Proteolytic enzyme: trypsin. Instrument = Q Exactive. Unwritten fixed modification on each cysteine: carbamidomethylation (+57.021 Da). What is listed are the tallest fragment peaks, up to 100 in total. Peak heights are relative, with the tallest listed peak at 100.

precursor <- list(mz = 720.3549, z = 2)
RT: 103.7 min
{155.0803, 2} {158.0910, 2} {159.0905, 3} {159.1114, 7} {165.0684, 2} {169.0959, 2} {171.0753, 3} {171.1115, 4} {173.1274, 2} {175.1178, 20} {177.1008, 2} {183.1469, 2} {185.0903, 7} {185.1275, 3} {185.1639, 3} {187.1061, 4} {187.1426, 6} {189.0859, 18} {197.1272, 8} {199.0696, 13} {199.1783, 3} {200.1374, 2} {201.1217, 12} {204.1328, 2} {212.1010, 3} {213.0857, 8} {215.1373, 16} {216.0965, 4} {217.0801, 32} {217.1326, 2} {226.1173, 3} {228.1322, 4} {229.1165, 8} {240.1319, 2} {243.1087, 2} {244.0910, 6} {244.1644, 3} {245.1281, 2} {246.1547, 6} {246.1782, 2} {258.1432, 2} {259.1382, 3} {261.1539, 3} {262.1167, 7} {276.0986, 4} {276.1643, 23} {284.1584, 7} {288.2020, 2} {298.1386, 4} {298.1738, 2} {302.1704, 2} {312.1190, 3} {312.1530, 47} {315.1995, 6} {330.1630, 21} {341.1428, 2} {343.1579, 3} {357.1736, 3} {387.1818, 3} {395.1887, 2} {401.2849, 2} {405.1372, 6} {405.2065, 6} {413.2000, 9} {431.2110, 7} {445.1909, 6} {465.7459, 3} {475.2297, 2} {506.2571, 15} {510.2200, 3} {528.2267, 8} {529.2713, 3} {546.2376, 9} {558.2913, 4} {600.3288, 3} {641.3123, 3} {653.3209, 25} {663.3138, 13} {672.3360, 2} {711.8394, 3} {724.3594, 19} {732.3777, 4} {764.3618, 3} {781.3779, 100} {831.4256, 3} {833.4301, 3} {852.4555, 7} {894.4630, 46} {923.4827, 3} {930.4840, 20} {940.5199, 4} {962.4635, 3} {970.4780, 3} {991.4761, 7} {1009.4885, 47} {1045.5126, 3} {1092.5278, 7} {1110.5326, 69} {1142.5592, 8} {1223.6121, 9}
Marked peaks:
y7: 781.3779
y10: 1110.5326
y9: 1009.4885
b3-H2O: 312.1530
y8: 894.4630
b2: 217.0801
y5: 653.3209
y2: 276.1643
b3: 330.1630
y1: 175.1178
y6: 724.3594
a2: 189.0859
internal TI: 215.1373
y4: 506.2571
b2-H2O: 199.0696
internal N[Deamidated]L-CO: 201.1217
y11: 1223.6121
b4-H2O: 413.2000
b5: 546.2376
internal N[Deamidated]L: 229.1165
internal TI-H2O: 197.1272
b5-H2O: 528.2267
b4: 431.2110
y9-H2O: 991.4761
y10-H2O: 1092.5278
internal TI-CO: 187.1426
y3: 405.2065
internal LG: 171.1115
precursor-NH3^2: 711.8394
y2-NH3: 259.1382
b6-H2O: 641.3123
internal TN[Deamidated]LG: 387.1818
internal N[Deamidated]LGA: 357.1736
a3: 302.1704
y1-NH3: 158.0910
Proposed peptide: DTITN[Deamidated]LGAFTETR
How sure: 99%
Also possible: none
PTMs: deamidation on N5 | Elemental formula: C61H98N16O24 | Monoisotopic mass: 1438.6940 Da | Intensity explained: 71% | Observed mass: 1438.695 Da | Order not fixed by the main ion series: D1-T2